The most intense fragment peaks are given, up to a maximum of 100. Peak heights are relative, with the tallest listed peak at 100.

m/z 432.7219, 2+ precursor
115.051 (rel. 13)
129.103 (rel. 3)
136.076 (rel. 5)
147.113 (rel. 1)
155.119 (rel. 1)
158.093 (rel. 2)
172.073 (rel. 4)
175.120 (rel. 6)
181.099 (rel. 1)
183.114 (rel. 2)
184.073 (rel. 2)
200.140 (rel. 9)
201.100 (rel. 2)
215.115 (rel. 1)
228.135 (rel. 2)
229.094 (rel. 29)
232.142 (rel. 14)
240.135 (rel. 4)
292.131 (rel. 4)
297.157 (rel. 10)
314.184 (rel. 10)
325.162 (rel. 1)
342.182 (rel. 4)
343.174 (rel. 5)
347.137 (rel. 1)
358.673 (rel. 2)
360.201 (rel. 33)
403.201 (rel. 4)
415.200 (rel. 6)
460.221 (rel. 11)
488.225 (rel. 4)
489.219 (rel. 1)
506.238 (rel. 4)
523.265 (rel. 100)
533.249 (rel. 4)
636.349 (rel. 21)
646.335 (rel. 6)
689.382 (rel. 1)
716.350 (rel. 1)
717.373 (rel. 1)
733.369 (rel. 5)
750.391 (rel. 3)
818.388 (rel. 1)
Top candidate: GGNIYQGR
Chance of being right: 99%
Runners-up: -
Mods: none | Molecular formula: C36H57N13O12 | Intensity explained: 80% | Cleavages seen: 6 of 7 | From protein: Large ribosomal subunit protein uL18 (rplR, A0A8S0XVA5) | Position in protein: 100-107 | Observed mass: 863.429 Da
Fragment annotation:
- y1, 175.120
- y2, 232.142
- y3, 360.201
- y4, 523.265
- y5, 636.349
- y6, 750.391
- b2, 115.051
- b3, 229.094
- b4, 342.182
- y1-NH3, 158.093
- y2-NH3, 215.115
- y3-NH3, 343.174
- y4-NH3, 506.238
- y6-NH3, 733.369
- a3, 201.100
- a4, 314.184
- internal-GN, 172.073
- internal-NI-CO, 200.140
- internal-NI, 228.135
- internal-YQ, 292.131
- imm(Y), 136.076

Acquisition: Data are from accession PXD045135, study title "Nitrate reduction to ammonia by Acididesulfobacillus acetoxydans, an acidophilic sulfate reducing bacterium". The specimen is from Acididesulfobacillus acetoxydans. Conditions of this sample: strain: DSM 29876; material: cells; medium: anoxic basal medium with glycerol and yeast extract; time: mid-exponential phase; treatment: sulfate as electron acceptor (20 mM sulfate). Peptides were produced with trypsin as the protease. Fragment spectra were generated by HCD and measured on Orbitrap Exploris 480.